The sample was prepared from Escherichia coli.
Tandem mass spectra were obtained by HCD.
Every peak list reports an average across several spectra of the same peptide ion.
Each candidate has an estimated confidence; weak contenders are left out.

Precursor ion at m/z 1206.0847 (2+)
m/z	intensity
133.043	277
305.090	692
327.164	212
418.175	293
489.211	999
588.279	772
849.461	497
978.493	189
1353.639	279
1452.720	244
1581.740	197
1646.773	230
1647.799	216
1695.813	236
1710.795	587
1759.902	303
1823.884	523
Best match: SGC(cam)LAVIEEVM(ox)LDEPQYWKK (almost certain)
PTMs: carbamidomethylation on C3 and oxidation on M11 | Chemical formula: C107H167N25O34S2 | Monoisotopic mass: 2410.1549 Da | Share of listed intensity explained: 87% | Backbone bonds with an ion: 10 of 19 | From protein: D-tagatose-1,6-bisphosphate aldolase subunit GatZ (gatZ, P0C8J8) | Protein positions: 309-328 | Order not shown by the fragments: S1-C3, M11-D13, P15-K20
Ion assignments: 849.461 y6; 978.493 y7; 1353.639 y10; 1452.720 y11; 1581.740 y12; 1710.795 y13; 1823.884 y14; 305.090 b3; 418.175 b4; 489.211 b5; 588.279 b6; 1759.902 y14-CH4SO; 133.043 imm C(cam)